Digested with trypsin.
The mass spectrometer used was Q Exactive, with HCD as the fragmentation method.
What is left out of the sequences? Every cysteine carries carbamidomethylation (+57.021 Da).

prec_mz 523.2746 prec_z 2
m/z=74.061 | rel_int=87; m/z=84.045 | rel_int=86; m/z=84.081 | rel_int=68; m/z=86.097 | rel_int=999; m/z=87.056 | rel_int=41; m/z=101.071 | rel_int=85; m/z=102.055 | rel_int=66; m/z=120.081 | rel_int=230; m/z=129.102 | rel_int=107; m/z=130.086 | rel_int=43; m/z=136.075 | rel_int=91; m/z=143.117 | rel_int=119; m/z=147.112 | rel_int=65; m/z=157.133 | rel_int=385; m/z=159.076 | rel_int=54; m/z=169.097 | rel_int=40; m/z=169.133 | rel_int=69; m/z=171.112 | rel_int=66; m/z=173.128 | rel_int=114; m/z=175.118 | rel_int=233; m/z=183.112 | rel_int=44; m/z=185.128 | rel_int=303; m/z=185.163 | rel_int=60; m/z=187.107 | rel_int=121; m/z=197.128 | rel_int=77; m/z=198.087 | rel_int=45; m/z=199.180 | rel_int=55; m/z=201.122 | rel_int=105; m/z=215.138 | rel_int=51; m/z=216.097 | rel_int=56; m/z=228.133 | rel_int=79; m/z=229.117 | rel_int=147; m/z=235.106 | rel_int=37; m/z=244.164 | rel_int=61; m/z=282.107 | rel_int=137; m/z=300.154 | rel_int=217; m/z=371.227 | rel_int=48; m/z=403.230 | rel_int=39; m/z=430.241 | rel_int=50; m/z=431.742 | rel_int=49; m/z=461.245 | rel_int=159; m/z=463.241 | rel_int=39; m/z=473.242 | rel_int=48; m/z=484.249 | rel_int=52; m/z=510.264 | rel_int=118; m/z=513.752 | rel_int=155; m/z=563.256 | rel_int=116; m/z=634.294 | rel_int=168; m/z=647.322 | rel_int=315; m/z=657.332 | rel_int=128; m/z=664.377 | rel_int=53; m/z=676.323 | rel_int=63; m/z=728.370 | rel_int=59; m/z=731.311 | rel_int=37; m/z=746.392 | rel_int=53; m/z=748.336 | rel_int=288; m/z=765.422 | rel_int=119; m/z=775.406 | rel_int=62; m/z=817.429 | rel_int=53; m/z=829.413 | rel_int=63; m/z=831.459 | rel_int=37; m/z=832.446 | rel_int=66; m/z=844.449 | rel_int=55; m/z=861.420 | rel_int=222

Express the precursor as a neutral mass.
Evaluating 2 × (m/z − 1.00728) gives 1044.535 Da.

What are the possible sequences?
LDAVWGASAR
How sure: very high, 99%

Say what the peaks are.
175.118: y(1)
461.245: y(5)
647.322: y(6)
746.392: y(7)
817.429: y(8)
229.117: b(2)
300.154: b(3)
201.122: a(2)
86.097: Imm-L/I
Probably co-isolated: QSTAFSFTR [z=2] - b(2) 216.097, y(4) 510.264, y(5) 657.332, y(6) 728.370, y(7) 829.413